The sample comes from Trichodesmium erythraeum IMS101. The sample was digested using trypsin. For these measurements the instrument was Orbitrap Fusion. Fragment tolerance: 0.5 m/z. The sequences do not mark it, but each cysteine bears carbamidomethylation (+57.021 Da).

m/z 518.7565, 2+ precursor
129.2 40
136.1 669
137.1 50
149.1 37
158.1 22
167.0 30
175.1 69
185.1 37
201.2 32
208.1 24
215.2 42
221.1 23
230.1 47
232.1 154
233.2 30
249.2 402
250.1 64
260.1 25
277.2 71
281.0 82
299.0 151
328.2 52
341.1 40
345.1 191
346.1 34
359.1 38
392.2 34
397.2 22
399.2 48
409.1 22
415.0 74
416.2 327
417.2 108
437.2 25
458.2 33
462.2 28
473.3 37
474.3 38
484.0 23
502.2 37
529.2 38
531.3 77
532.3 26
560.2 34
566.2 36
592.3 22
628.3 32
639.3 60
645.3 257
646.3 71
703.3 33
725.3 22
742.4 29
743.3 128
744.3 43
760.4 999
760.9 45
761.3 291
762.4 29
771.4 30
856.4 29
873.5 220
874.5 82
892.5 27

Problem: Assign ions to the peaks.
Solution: 760.4 (y7); 249.2 (a2); 416.2 (y4); 645.3 (y6); 873.5 (y8); 345.1 (y3); 232.1 (y2); 743.3 (y7-NH3); 417.2 (y4 iso1); 874.5 (y8 iso1); 531.3 (y5); 277.2 (b2); 646.3 (y6 iso1); 175.1 (y1); 328.2 (y3-NH3); 399.2 (y4-NH3); 744.3 (y7-NH3 iso1); 215.2 (y2-NH3); 392.2 (b3); 628.3 (y6-NH3); 856.4 (y8-NH3); 742.4 (y7-H2O); 532.3 (y5 iso1); 158.1 (y1-NH3)

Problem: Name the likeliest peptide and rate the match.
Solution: YLDNDALGR (high, 99%)